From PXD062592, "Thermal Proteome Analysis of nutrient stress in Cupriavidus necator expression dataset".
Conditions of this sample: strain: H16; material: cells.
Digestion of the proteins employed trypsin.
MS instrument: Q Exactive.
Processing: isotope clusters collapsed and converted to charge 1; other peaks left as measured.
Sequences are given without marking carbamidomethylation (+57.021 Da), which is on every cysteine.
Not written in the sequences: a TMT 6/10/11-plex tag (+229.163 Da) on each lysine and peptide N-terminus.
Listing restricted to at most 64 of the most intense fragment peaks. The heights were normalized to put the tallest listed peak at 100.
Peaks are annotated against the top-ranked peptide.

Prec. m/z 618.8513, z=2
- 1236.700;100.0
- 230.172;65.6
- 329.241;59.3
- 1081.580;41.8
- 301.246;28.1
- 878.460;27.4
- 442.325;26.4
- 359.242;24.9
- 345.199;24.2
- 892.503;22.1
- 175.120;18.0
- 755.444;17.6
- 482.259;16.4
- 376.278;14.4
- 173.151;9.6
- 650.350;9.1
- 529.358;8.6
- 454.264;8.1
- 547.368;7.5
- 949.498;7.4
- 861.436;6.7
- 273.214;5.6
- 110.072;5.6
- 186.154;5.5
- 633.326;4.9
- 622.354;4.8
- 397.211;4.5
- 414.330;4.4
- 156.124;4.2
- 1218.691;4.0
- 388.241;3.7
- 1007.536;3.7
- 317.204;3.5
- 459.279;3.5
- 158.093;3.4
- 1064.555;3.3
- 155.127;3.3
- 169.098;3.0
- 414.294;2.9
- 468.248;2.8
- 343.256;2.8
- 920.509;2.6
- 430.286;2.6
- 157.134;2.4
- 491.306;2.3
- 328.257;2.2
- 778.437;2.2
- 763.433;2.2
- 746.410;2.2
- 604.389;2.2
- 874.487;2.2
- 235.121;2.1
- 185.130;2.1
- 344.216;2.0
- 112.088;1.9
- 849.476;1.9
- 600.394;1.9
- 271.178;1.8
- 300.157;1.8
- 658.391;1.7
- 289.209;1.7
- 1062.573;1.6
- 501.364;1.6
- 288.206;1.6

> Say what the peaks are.
y1 +R	175.120
y2 +I	288.206
y3 +A	359.242
y6 +ALD	658.391
y7 +P	755.444
y8 +H	892.503
b1 +D	345.199
b2 +H	482.259
b4 +PA	650.350
b5 +L	763.433
b6 +D	878.460
b7 +A	949.498
b8 +I	1062.573
y1-NH3	158.093
y2-NH3	271.178
y8-H2O	874.487
a1	317.204
a2	454.264
a4	622.354
precursor	1236.700
internal ALD	300.157
internal PALD	397.211
internal PALDA	468.248
immonium H	110.072
immonium R-NH3	112.088
tag ion	230.172

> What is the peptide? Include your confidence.
DHPALDAIR, probability 99%

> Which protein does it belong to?
ABC transporter substrate-binding protein (H16_A1399, Q0KBT6), residues 40 to 48.

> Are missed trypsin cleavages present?
No missed cleavages.

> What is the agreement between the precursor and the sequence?
The calculated m/z equals 618.8485; accordingly, the error equals +4.5 ppm.